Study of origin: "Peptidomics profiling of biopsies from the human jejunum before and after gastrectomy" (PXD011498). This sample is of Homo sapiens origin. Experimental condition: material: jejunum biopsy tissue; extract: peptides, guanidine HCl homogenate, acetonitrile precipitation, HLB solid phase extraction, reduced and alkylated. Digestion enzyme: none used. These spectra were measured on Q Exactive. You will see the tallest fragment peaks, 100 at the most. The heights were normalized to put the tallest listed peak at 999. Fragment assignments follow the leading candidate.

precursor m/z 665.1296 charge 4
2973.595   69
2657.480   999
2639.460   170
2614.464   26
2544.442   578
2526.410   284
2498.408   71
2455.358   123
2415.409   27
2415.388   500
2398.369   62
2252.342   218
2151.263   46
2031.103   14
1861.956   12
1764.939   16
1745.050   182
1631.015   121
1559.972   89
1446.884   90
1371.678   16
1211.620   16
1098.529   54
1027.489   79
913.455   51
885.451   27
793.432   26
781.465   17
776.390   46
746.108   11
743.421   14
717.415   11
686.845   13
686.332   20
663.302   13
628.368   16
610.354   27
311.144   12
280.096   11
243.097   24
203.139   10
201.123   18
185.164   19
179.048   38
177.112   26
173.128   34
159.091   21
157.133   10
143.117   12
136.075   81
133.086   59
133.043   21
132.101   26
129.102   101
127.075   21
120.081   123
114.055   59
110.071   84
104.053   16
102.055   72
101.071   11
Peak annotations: 132.101 = y1 +I | 203.139 = y2 +A | 610.354 = y6 | 1446.884 = y13 | 1559.972 = y14 +L | 1631.015 = y15 +A | 1745.050 = y16 +N | 2252.342 = y20 | 2415.409 = y21 +Y | 2544.442 = y22 +E | 114.055 = b1 +(ac)-A | 243.097 = b2 +E | 663.302 = b5 +YTR | 776.390 = b6 +L | 913.455 = b7 +H | 1027.489 = b8 +N | 1098.529 = b9 +A | 1211.620 = b10 +L | 2455.358 = b21 | 2526.410 = b22 +A | 2398.369 = y21-NH3 | 2031.103 = b17-NH3 | 885.451 = a7 | 2498.408 = a22 | 2657.480 = parent | 102.055 = immonium E | 110.071 = immonium H | 136.075 = immonium Y
Assignment: (ac)-AEYTRLHNALALIRLRNPPVNAI (99%)
Theoretical neutral mass: 2656.4925 Da
Precursor error: -1.2 ppm
Cleavages seen: 12 of 22
From protein: Peroxisomal bifunctional enzyme (EHHADH, Q08426)
Taxon: Homo sapiens
Residues whose order the peaks leave open: T4-R5, A11-N17, P18-N21